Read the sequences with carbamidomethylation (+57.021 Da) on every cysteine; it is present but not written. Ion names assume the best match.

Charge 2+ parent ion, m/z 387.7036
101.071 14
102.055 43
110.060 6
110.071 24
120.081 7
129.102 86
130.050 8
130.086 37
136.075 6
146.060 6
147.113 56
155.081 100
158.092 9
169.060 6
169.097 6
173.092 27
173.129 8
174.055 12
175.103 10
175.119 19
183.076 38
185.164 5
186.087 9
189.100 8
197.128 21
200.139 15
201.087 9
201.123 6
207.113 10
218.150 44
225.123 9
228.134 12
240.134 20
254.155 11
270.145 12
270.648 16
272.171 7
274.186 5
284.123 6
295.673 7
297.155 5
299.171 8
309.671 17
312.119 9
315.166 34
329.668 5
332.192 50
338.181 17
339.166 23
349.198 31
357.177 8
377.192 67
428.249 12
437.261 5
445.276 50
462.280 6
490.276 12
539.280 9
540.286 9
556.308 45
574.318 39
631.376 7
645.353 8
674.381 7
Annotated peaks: 147.113: y1 +K | 218.150: y2 +A | 332.192: y3 +N | 445.276: y4 +L | 574.318: y5 +E | 645.353: y6 +A | 201.087: b2 +EA | 129.102: y1-H2O | 130.086: y1-NH3 | 200.139: y2-H2O | 201.123: y2-NH3 | 315.166: y3-NH3 | 428.249: y4-NH3 | 556.308: y5-H2O | 183.076: b2-H2O | 312.119: b3-H2O | 102.055: a1 | 173.092: a2 | 158.092: internal-NA-CO | 186.087: internal-NA | 228.134: internal-LN | 299.171: internal-LNA | 339.166: internal-ELN-H2O | 357.177: internal-ELN
Peptide: EAELNAK (near certain)
Mods: none
Theoretical neutral mass: 773.3919 Da
Explained intensity: 54%
Bonds covered: 6 of 6
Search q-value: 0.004
Source protein: Nucleobindin-1 (NUCB1, Q02818)
Location: 358-364
Order taken from the database: none

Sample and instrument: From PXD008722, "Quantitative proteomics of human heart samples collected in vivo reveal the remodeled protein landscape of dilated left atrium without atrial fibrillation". The sample is from Homo sapiens. Conditions of this sample: material: right atrium biopsy; clinical group: mitral valve regurgitation; fraction: 4. Proteolysis was carried out with trypsin. Acquired on Q Exactive with HCD.